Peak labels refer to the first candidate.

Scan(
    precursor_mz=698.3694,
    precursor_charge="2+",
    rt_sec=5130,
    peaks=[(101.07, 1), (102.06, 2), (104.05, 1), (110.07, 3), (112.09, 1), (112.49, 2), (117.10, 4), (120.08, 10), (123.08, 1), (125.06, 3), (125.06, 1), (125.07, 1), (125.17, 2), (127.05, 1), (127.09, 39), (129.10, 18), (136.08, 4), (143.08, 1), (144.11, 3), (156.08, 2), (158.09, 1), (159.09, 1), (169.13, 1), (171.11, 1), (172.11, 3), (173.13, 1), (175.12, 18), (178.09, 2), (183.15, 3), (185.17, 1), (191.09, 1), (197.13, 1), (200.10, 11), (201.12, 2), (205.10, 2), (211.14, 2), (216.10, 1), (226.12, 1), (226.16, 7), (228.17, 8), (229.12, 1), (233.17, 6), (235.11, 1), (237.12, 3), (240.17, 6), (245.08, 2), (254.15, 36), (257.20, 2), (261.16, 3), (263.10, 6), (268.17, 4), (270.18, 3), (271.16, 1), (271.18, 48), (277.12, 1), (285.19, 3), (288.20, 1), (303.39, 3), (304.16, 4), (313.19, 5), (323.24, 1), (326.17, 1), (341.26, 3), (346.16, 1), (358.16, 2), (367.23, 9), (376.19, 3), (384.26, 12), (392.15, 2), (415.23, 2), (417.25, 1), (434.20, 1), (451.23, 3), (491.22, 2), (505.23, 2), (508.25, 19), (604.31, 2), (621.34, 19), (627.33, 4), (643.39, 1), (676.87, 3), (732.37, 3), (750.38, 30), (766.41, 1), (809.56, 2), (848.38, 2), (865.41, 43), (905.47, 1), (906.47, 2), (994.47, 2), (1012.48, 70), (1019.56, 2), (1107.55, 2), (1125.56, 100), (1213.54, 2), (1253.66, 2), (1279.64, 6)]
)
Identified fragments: 1125.56 -> y9; 1012.48 -> y8; 271.18 -> b2; 865.41 -> y7; 254.15 -> b2-NH3; 750.38 -> y6; 508.25 -> y4; 621.34 -> y5; 175.12 -> y1; 384.26 -> b3; 120.08 -> Imm-F; 367.23 -> b3-NH3; 263.10 -> internal-FD; 1279.64 -> y10-NH3; 233.17 -> internal-LF-CO; 304.16 -> y2; 376.19 -> internal-LFD; 285.19 -> internal-K[+43.0058]L; 732.37 -> y6-H2O; 261.16 -> internal-LF; 451.23 -> y3; 505.23 -> internal-LFDE; 1107.55 -> y9-H2O; 257.20 -> internal-K[+43.0058]L-CO; 848.38 -> y7-NH3; 491.22 -> y4-NH3; 245.08 -> internal-DE; 102.06 -> Imm-E; 358.16 -> internal-DEL; 604.31 -> y5-NH3; 205.10 -> internal-GF; 392.15 -> internal-FDE; 994.47 -> y8-H2O; 235.11 -> internal-FD-CO; 158.09 -> y1-NH3; 434.20 -> y3-NH3; 171.11 -> internal-LG; 277.12 -> internal-FE; 112.09 -> Imm-R-NH3
Possible peptides: {"VK[+43.0058]LFDELGFER": "favoured, 80%", "[+43.0058]-VKLFDELGFER": "outside chance, 5%"}
Protein: Alanine--tRNA ligase (alaS, P61710)
Organism: Methanococcus maripaludis
Precursor neutral mass: 1394.724 Da

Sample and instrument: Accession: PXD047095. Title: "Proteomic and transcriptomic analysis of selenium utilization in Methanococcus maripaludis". Species: Methanococcus maripaludis. Sample details: strain: JJ (DSM 2067); genome: CP026606; material: cells; medium: McSe medium. Proteolysis was carried out with trypsin. MS/MS on Q Exactive, fragmentation by HCD.